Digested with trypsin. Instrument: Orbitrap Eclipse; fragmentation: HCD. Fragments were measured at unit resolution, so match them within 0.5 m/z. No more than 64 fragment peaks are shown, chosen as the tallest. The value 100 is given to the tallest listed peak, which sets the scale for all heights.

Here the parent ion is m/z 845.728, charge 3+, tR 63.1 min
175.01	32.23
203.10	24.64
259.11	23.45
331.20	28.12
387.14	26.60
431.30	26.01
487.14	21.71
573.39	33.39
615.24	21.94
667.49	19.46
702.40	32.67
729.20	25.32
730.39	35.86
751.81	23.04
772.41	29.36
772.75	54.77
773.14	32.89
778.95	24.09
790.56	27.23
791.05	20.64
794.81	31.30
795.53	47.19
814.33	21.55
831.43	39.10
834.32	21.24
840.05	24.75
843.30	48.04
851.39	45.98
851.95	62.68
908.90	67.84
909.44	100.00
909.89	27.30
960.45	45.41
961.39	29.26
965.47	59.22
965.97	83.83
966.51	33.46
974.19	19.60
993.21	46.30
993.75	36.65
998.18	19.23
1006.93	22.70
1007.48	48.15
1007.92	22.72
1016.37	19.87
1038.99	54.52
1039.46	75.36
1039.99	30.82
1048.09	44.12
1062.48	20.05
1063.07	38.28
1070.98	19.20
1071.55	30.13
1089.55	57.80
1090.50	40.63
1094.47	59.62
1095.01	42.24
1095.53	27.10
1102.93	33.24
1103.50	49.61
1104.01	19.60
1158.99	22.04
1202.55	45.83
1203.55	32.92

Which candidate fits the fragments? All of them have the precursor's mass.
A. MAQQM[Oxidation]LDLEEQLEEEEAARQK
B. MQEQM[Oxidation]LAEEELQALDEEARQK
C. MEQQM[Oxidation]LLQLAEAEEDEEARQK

The answer is MAQQM[Oxidation]LDLEEQLEEEEAARQK, option A.

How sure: very strong, 99%
Fragment matches: 431.30 y3, 573.39 y5, 702.40 y6, 831.43 y7, 960.45 y8, 1089.55 y9, 730.39 y12(2+), 794.81 y13(2+), 851.39 y14(2+), 908.90 y15(2+), 965.97 y16(2+), 1039.46 y17(2+), 1103.50 y18(2+), 203.10 b2, 331.20 b3, 834.32 b7, 667.49 b11(2+), 814.33 y7-17, 175.01 a2, 1202.55 y10 or y20(2+), 840.05 p-18(3+), 961.39 y8 isotope, 1090.50 y9 isotope